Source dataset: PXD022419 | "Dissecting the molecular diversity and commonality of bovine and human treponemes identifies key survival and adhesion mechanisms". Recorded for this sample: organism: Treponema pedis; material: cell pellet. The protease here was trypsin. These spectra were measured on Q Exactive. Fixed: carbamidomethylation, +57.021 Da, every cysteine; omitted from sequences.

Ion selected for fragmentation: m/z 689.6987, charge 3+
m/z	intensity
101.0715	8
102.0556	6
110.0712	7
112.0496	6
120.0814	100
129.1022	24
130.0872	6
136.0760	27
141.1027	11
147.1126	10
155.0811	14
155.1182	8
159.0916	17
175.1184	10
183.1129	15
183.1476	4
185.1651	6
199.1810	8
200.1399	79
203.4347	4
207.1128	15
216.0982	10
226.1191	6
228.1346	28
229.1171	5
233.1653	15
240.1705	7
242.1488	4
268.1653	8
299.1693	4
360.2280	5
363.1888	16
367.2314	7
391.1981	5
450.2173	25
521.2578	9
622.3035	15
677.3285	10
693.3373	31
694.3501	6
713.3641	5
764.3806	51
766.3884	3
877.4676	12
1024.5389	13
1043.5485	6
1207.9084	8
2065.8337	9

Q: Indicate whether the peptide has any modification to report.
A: None to report.

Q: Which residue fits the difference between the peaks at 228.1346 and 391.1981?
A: gap=163.0635; residue=tyrosine (Y); residue mass=163.0633

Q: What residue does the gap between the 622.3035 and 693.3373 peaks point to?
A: The match is alanine (A): gap 71.0338, residue mass 71.0371.

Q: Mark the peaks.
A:
m/z 147.1126: y1 +K
m/z 363.1888: y3 +SE
m/z 450.2173: y4 +S
m/z 521.2578: y5 +A
m/z 622.3035: y6 +T
m/z 693.3373: y7 +A
m/z 764.3806: y8 +A
m/z 877.4676: y9 +L
m/z 1024.5389: y10 +F
m/z 228.1346: b2 +NI
m/z 391.1981: b3 +Y
m/z 677.3285: b6 +SQA
m/z 1043.5485: b10
m/z 129.1022: y1-H2O
m/z 130.0872: y1-NH3
m/z 200.1399: a2
m/z 155.0811: PG internal
m/z 216.0982: SQ internal
m/z 226.1191: APG internal
m/z 268.1653: PGI internal
m/z 360.2280: IVF internal
m/z 367.2314: PGIV internal
m/z 101.0715: imm Q
m/z 102.0556: imm E
m/z 120.0814: imm F
m/z 136.0760: imm Y

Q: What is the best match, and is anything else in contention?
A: NIYSQAPGIVFLAATASSEK - 0.99